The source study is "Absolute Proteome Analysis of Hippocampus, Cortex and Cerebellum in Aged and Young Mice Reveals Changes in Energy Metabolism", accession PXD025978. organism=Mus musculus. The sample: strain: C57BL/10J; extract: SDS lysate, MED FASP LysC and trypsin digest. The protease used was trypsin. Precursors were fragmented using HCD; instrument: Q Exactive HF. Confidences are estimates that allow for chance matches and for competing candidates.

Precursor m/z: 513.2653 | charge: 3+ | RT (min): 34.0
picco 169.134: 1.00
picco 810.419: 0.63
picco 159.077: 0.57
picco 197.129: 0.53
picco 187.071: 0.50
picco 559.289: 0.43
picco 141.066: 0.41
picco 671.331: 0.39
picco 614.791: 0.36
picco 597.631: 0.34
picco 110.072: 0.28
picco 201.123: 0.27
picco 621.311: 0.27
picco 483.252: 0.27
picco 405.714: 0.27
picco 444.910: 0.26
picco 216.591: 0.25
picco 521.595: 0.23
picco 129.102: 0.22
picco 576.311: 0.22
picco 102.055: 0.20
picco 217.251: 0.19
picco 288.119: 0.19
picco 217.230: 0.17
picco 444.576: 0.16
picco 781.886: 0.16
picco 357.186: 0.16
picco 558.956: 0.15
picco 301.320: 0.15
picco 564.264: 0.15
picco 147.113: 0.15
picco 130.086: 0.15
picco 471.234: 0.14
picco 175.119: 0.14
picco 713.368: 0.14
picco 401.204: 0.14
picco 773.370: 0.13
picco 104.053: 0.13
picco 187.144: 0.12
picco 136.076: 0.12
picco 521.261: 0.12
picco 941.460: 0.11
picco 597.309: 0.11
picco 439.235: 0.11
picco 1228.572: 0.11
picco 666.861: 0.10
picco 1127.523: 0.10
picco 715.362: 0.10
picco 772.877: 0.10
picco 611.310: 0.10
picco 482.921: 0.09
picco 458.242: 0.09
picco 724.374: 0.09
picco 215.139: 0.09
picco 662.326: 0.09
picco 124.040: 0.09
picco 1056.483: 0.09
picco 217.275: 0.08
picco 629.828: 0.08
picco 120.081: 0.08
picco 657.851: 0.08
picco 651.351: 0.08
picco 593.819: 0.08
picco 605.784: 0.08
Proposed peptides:
1. PVLTADMPHSERGK [99%]
Modifications: none
Calculated monoisotopic mass: 1536.7719 Da
Error: +1.4 ppm
Matched intensity: 56%
Cleavages seen: 9 of 13
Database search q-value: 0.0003
Source protein: A-kinase anchor protein 12 (Akap12, Q9WTQ5)
Residues: 1334-1347
Protein's organism: Mus musculus
Precursor neutral mass: 1536.774 Da
Residues whose order the peaks leave open: P1-V2, S10-G13
Marked peaks:
y(1): 147.113
y(5): 576.311
y(6): 713.368
y(6)^2+: 357.186
y(7): 810.419
y(7)^2+: 405.714
y(8): 941.460
y(8)^2+: 471.234
y(9): 1056.483
y(10): 1127.523
y(10)^2+: 564.264
y(11): 1228.572
y(11)^2+: 614.791
y(12)^2+: 671.331
b(2): 197.129
y(1)-18: 129.102
y(1)-17: 130.086
y(11)-18^2+: 605.784
y(12)-18^2+: 662.326
a(2): 169.134
int AD-28: 159.077
int AD: 187.071
int LT-28: 187.144
int LT: 215.139
int TAD: 288.119
int LTAD: 401.204
imm. E: 102.055
imm. M: 104.053
imm. H: 110.072